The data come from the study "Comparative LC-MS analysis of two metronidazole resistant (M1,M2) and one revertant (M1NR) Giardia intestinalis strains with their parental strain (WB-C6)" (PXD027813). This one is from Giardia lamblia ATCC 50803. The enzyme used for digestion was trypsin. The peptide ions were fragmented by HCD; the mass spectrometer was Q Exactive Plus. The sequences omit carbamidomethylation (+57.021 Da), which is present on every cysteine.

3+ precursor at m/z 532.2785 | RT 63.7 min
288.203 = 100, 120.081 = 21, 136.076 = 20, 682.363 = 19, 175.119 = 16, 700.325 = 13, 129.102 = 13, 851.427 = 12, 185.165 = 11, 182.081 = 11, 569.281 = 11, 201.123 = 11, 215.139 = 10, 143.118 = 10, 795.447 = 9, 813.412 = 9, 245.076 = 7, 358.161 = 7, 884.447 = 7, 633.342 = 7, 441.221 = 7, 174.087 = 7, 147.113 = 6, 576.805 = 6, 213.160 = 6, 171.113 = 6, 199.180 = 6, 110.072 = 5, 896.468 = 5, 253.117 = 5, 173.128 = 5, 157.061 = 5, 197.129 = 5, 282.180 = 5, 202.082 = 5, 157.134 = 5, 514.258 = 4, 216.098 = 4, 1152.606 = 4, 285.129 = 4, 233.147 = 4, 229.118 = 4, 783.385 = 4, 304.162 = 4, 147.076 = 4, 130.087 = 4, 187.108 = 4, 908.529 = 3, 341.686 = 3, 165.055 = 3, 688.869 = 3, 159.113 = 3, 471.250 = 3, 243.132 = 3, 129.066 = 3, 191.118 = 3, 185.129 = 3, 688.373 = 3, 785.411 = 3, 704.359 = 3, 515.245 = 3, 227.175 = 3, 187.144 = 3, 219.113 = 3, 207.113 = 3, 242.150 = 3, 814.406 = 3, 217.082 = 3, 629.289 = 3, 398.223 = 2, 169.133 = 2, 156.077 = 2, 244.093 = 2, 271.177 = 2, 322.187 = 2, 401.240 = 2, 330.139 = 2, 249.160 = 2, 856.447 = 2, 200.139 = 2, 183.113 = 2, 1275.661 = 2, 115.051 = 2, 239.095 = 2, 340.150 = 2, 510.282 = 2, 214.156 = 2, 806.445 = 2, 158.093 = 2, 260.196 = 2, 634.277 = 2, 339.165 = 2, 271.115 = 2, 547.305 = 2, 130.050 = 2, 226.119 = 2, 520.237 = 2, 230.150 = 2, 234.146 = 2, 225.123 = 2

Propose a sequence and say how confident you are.
NSQIDELILQHER (very high)

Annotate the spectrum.
  110.072 immonium H
  158.093 y1-NH3
  174.087 a2
  175.119 y1
  202.082 b2
  304.162 y2
  330.139 b3
  340.150 internal-IDE-H2O
  341.686 y5++
  358.161 internal-IDE
  398.223 y6++
  441.221 y3
  510.282 y8-H2O++
  569.281 y4
  576.805 y9++
  633.342 y10++
  682.363 y5
  688.373 y11-H2O++
  688.869 y11-NH3++
  795.447 y6
  908.529 y7
  1152.606 y9

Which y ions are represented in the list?
y1, y2, y3, y4, y5, y6, y7, y9 and y10.

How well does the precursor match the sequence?
m/z (calc) = 532.2776; error = +1.6 ppm.